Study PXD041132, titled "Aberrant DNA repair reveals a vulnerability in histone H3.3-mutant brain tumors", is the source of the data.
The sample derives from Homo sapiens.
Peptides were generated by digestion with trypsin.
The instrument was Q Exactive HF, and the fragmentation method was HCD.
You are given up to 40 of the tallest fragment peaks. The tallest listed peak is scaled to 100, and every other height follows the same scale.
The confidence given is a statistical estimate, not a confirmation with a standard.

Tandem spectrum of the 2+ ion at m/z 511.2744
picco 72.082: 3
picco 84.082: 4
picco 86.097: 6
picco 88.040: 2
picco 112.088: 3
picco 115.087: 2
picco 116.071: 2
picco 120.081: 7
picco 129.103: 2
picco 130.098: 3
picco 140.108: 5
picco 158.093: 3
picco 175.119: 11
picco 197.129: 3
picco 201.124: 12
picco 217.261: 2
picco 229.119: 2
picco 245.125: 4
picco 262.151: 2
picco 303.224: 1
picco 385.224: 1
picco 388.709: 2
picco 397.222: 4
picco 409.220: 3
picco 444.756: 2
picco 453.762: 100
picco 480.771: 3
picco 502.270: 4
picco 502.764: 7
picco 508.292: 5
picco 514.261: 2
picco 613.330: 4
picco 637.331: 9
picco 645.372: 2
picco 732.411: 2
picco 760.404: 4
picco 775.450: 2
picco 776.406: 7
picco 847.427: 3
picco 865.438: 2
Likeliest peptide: DLREVFSR
Reliability: 99%
Other contenders: none found
Mods: none
Elemental formula: C44H72N14O14
Monoisotopic mass: 1020.5352 Da
Explained intensity: 86%
Protein: Transformer-2 protein homolog alpha (TRA2A, Q13595)
Neutral mass: 1020.534 Da
Stretches of unproven order: none
Matched peaks: 175.119 is y1; 262.151 is y2; 409.220 is y3; 508.292 is y4; 637.331 is y5; 397.222 is y6²⁺; 453.762 is y7²⁺; 229.119 is b2; 385.224 is b3; 514.261 is b4; 613.330 is b5; 760.404 is b6; 847.427 is b7; 158.093 is y1-NH3; 245.125 is y2-NH3; 776.406 is y6-NH3; 388.709 is y6-NH3²⁺; 444.756 is y7-H2O²⁺; 88.040 is a1; 201.124 is a2; 502.270 is p-H2O²⁺; 502.764 is p-NH3²⁺; 72.082 is immonium V; 86.097 is immonium L/I; 112.088 is immonium R-NH3; 120.081 is immonium F